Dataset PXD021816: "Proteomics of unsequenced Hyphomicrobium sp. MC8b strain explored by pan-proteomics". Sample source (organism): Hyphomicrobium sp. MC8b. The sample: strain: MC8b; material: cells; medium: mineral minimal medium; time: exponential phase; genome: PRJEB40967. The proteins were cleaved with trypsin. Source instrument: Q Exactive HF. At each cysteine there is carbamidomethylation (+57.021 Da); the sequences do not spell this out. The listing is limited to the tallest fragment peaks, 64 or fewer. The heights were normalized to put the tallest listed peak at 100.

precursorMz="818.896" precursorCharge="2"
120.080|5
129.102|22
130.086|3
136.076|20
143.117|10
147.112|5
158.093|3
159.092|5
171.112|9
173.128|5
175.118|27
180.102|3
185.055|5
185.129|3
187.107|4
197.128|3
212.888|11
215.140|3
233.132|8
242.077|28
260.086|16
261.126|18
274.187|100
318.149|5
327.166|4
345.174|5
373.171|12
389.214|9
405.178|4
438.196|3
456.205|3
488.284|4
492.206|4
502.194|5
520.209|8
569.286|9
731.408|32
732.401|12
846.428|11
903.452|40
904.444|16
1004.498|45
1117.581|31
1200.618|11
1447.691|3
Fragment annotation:
175.118 y1+ +R
274.187 y2+ +V
389.214 y3+ +D
488.284 y4+ +V
731.408 y7+ +GSV
846.428 y8+ +D
903.452 y9+ +G
1004.498 y10+ +T
1117.581 y11+ +L
260.086 b3+ +DSG
373.171 b4+ +L
520.209 b5+ +M[Oxidation]
158.093 y1-NH3+
1200.618 y12-CH4SO+
185.055 b2-H2O+
242.077 b3-H2O+
456.205 b5-CH4SO+
502.194 b5-H2O+
345.174 a4+
143.117 int GL-CO
171.112 int GL
187.107 int SV
197.128 int LT-H2O
215.140 int LT
233.132 int LM[Oxidation]-CO
261.126 int LM[Oxidation]
318.149 int GLM[Oxidation]
405.178 int SGLM[Oxidation]
ID: DSGLM[Oxidation]LTGDGSVVDVR
Chance of being right: 0.99
Close rivals: -
Theoretical neutral mass: 1635.7774 Da
Explained intensity: 78%
Bond coverage: 11 of 15
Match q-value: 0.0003
Precursor neutral mass: 1635.777 Da
Stretches of unproven order: D1-G3, G10-V12